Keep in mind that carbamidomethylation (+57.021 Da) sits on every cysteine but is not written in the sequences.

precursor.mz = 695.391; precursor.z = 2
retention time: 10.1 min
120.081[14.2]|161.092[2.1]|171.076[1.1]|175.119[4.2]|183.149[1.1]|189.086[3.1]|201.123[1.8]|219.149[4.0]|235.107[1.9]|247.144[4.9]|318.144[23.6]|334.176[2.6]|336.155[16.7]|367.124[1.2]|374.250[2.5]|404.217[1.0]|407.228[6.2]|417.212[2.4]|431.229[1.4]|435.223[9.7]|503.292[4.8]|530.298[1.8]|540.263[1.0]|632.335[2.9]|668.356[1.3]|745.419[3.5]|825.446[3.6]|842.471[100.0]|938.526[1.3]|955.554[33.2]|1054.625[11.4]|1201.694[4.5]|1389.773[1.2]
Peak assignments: {"y1": 175.119, "y3": 374.250, "y4": 503.292, "y5": 632.335, "y6": 745.419, "y7": 842.471, "y8": 955.554, "y9": 1054.625, "y10": 1201.694, "b2": 189.086, "b3": 336.155, "b4": 435.223, "y7-NH3": 825.446, "y8-NH3": 938.526, "b2-H2O": 171.076, "b3-H2O": 318.144, "b4-H2O": 417.212, "b5-H2O": 530.298, "a2": 161.092, "a4": 407.228, "parent": 1389.773, "internal FV-CO": 219.149, "internal SF": 235.107, "internal FV": 247.144, "internal SFV": 334.176, "internal PLEEA": 540.263, "internal PLEEAK": 668.356, "imm(F)": 120.081}
Call: TSFVLPLEEAKR 0.99
Mods: none | Elemental formula: C63H104N16O19 | Monoisotopic mass: 1388.7664 Da | Observed mass: 1388.767 Da | Order taken from the database: T1-S2, A10-K11

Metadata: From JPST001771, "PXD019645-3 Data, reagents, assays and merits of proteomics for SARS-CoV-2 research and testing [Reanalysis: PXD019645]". Sample conditions: material: cells. Protease: trypsin. MS instrument: Orbitrap Fusion Lumos.